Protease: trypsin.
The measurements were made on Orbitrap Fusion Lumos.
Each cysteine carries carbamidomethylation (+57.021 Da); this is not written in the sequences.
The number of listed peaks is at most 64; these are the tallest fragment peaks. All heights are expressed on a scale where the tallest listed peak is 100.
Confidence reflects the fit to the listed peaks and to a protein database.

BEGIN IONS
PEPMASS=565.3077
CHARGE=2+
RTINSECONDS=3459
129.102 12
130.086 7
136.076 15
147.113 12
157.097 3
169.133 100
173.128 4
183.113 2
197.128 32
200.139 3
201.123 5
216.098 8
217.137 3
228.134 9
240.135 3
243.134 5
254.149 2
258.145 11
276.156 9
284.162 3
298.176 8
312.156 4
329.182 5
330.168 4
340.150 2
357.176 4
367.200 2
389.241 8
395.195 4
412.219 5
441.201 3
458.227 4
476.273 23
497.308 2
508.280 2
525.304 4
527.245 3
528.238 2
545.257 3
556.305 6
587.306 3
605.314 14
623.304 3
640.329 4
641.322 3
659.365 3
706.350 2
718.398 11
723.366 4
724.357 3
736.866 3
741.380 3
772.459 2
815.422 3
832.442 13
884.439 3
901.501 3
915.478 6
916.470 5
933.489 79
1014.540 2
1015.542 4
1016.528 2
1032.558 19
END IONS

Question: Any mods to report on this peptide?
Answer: No modification to report.

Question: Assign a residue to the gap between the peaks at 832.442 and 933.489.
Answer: gap=101.047; residue=threonine (T); residue mass=101.048

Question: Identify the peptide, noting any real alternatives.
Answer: PVTNLESLEK
Chance of being right: 0.99
Close rivals: -

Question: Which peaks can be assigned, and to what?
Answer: 129.102 y1-H2O, 130.086 y1-NH3, 147.113 y1, 169.133 a2, 173.128 int(VT-CO), 183.113 int(VT-H2O), 197.128 b2, 200.139 int(NL-CO), 201.123 int(VT), 216.098 int(TN), 228.134 int(NL), 243.134 int(LE), 258.145 y2-H2O, 276.156 y2, 298.176 b3, 312.156 int(LES-H2O), 329.182 int(TNL), 330.168 int(LES), 357.176 int(NLE), 389.241 y3, 395.195 b4-NH3, 412.219 b4, 458.227 int(TNLE), 476.273 y4, 497.308 a5, 508.280 b5-NH3, 525.304 b5, 556.305 precursor-H2O²⁺, 587.306 y5-H2O, 605.314 y5, 718.398 y6, 723.366 b7-H2O, 724.357 b7-NH3, 741.380 b7, 815.422 y7-NH3, 832.442 y7, 915.478 y8-H2O, 916.470 y8-NH3, 933.489 y8, 1014.540 y9-H2O, 1032.558 y9

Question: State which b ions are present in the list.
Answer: b2, b3, b4, b5 and b7.

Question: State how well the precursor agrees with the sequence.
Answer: The calculated m/z is 565.3086, so the error is -1.6 ppm.

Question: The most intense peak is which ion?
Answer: m/z: 169.133 | Ion: a2 | Description: the first 2 residues (PV), charge 1+, minus CO

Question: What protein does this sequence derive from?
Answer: Retinol dehydrogenase 5 (RDH5, Q92781), residues 211 to 220.